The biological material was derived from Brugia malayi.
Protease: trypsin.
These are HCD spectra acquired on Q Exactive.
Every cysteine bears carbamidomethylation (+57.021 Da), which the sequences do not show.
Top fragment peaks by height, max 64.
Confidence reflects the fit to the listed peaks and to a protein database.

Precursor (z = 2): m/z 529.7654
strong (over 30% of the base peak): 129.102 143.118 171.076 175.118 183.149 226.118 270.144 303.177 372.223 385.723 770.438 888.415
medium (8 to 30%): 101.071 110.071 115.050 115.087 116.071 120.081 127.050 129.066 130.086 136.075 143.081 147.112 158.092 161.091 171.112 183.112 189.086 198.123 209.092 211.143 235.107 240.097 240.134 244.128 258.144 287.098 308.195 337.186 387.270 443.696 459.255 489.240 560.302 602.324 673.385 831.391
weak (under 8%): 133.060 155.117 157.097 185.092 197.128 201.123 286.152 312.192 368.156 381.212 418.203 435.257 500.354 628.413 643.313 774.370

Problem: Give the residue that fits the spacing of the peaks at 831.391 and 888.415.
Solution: Spacing 57.024 -> glycine (G), residue mass 57.021.

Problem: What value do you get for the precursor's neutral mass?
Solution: 1057.516 Da. Working: subtract the proton mass 1.00728 from the m/z, then multiply by 2.

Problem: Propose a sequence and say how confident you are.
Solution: {"GIGGGDLADQR": "confident, 99%"}

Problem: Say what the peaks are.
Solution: [(101.071, "immonium Q"), (143.118, "a2"), (158.092, "y1-NH3"), (171.112, "b2"), (175.118, "y1"), (286.152, "y2-NH3"), (287.098, "internal GGGD"), (303.177, "y2"), (418.203, "y3"), (489.240, "y4"), (602.324, "y5"), (774.370, "y7"), (831.391, "y8"), (888.415, "y9")]

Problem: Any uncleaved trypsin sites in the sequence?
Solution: No missed sites.

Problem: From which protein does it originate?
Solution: Bm9529 (Bm9529, A0A0K0JZL4), residues 145 to 155.